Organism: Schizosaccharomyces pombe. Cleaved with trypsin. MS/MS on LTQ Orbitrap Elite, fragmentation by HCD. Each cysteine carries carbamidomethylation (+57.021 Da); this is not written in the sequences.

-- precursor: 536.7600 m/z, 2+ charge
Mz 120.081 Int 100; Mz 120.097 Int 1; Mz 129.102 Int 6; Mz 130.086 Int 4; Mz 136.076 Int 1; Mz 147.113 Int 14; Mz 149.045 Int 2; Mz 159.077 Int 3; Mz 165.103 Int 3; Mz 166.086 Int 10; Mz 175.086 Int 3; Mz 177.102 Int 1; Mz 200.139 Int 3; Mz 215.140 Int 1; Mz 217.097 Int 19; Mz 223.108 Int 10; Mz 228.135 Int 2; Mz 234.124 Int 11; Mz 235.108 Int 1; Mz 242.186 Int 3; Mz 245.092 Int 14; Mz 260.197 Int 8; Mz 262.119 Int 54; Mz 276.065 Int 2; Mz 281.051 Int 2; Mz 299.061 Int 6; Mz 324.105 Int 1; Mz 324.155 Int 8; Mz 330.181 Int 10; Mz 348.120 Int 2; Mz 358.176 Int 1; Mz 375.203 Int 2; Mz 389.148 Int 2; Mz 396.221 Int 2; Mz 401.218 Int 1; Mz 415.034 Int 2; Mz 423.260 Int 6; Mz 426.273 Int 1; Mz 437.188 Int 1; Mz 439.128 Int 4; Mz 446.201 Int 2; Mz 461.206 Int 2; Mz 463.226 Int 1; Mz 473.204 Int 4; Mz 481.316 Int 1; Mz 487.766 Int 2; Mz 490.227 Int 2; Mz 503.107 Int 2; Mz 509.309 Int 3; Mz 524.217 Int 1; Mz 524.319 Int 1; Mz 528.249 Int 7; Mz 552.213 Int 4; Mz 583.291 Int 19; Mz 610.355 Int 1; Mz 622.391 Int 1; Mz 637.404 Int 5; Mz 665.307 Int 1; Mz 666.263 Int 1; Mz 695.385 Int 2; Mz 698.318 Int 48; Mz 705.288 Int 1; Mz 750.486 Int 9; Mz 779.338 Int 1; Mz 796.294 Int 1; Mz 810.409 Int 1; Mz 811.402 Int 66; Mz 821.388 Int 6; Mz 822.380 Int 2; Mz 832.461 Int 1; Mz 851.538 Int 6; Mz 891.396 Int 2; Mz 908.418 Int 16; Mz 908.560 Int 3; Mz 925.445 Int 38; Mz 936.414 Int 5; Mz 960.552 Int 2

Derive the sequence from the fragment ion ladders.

Precursor at m/z 536.7600 and 2+, hence neutral mass 1071.505 Da.

For the y series, read from the C-terminus and start from water plus a proton (19.018):
y1 147.113: +128.095 = K
y2 260.197: +113.084 = L/I
y3 423.260: +163.063 = Y
y4 583.291: +160.031 = C(+57.02)
y5 698.318: +115.027 = D
y6 811.402: +113.084 = L/I
y7 925.445: +114.043 = N
Interval from the last y ion to the full peptide (MH+): 147.07 = F

The b series is read from the N-terminus and starts from a proton (1.007):
b2 262.119: +261.112 = perhaps F + N (order unknown)
b3 375.203: +113.084 = L/I
b4 490.227: +115.024 = D

FNIDCYLK, calculated mass 1071.506 Da, is the peptide that was matched. The masses do not tell L from I, so that choice is not read from the ladders.

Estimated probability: 99%
Matched peaks: 120.081 imm. F, 811.402 y6+, 262.119 b2+, 698.318 y5+, 925.445 y7+, 583.291 y4+, 908.418 y7-NH3+, 245.092 b2-NH3+, 147.113 y1+, 234.124 a2+, 260.197 y2+, 528.249 precursor-NH3++, 129.102 y1-H2O+, 423.260 y3+, 130.086 y1-NH3+, 439.128 int. DCY, 552.213 int. IDCY, 473.204 b4-NH3+, 242.186 y2-H2O+, 200.139 int. NI-CO, 276.065 int. DC, 389.148 int. IDC, 375.203 b3+, 490.227 b4+, 228.135 int. NI, 463.226 y7++, 437.188 int. CYL, 796.294 b6-NH3+, 136.076 imm. Y, 358.176 b3-NH3+